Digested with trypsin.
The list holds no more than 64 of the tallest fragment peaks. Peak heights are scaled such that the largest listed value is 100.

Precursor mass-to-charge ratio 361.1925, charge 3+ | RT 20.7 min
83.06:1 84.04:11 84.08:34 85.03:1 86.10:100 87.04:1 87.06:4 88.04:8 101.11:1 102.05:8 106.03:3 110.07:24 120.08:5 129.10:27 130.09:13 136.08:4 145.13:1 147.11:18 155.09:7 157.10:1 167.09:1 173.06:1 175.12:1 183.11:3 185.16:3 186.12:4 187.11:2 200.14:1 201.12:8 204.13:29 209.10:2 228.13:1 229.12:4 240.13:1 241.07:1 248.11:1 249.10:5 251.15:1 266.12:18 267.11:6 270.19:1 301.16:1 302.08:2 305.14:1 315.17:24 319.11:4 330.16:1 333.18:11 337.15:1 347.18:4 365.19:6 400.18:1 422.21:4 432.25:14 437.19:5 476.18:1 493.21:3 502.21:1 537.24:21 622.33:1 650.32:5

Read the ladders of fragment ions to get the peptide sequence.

The precursor has m/z 361.1925 and charge 3+, which gives a neutral mass of 1080.556 Da.

Here is the y series, read from the C-terminus and starting from water plus a proton (19.018):
y1 147.11: +128.09 = K
y2 204.13: +57.02 = G
y3 333.18: +129.05 = E
y4 432.25: +99.07 = V
Gap from the last y ion to MH+: 649.31 = residues left unassigned

b ladder from the N-terminus, baseline proton = 1.007:
b2 266.12: +265.11 = maybe H + Q; order not shown
b3 365.19: +99.07 = V
b4 422.21: +57.02 = G
b5 537.24: +115.03 = D
b6 650.32: +113.08 = L/I

Putting the steps together: (265.11 Da)VGDLVEGK. This is not a full sequence. L = Leu or Ile.

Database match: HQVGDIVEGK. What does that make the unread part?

265.11 = HQ (calculated 265.117)
Calculated mass 1080.556 Da; observed 1080.556 Da.

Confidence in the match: 0.99
Fragment annotation: {"147.11": "y1 +K", "204.13": "y2 +G", "333.18": "y3 +E", "167.09": "y3++", "432.25": "y4 +V", "266.12": "b2 +HQ", "365.19": "b3 +V", "422.21": "b4 +G", "537.24": "b5 +D", "650.32": "b6 +I", "129.10": "y1-H2O", "130.09": "y1-NH3", "186.12": "y2-H2O", "187.11": "y2-NH3", "315.17": "y3-H2O", "248.11": "b2-H2O", "249.10": "b2-NH3", "347.18": "b3-H2O", "157.10": "internal VG", "173.06": "internal GD", "200.14": "internal QV-CO", "201.12": "internal DI-CO", "228.13": "internal QV", "229.12": "internal DI", "400.18": "internal QVGD", "84.04": "imm. E-H2O", "84.08": "imm. K-NH3", "86.10": "imm. L/I", "88.04": "imm. D", "101.11": "imm. K", "102.05": "imm. E", "110.07": "imm. H"}